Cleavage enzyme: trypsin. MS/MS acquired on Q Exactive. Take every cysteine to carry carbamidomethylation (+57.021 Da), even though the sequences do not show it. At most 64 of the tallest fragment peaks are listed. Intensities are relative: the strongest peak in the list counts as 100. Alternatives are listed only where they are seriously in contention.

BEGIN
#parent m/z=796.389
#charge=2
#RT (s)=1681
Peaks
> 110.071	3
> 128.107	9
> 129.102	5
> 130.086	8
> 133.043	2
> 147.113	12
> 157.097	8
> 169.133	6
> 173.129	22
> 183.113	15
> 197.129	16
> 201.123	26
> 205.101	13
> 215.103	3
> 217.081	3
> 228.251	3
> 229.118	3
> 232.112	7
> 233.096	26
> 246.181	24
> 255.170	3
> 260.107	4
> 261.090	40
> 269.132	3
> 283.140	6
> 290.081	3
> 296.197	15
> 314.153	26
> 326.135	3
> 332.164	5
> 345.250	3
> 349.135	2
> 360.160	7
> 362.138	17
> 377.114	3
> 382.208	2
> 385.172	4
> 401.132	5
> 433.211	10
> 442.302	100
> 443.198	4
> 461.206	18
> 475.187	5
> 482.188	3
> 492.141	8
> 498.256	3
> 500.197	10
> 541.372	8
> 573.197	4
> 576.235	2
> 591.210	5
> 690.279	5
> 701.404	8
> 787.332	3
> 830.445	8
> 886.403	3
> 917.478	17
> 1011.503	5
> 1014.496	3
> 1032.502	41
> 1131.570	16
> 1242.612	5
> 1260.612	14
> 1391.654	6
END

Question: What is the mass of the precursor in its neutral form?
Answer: From (m/z − 1.00728) × 2 we get 1590.763 Da.

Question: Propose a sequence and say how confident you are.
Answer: VTMEVDAECVP[Oxidation]VVK (near certain, 99%)

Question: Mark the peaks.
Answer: y1 at 147.113, y2 at 246.181, y3 at 345.250, y8 at 917.478, y9 at 1032.502, y10 at 1131.570, y11 at 1260.612, y12 at 1391.654, b2 at 201.123, b3 at 332.164, b4 at 461.206, y1-H2O at 129.102, y1-NH3 at 130.086, y9-H2O at 1014.496, y11-H2O at 1242.612, b2-H2O at 183.113, b3-H2O at 314.153, b4-H2O at 443.198, a2 at 173.129, a4 at 433.211, internal MEV at 360.160, internal TME at 362.138, internal MEVD at 475.187, imm. C(cam) at 133.043

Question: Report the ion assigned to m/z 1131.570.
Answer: That peak, m/z 1131.570, is y10: the last 10 residues (VDAECVPVVK), charge 1+.

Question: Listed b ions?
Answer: b2, b3 and b4.

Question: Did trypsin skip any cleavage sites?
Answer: No.

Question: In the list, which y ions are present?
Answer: y1, y2, y3, y8, y9, y10, y11 and y12.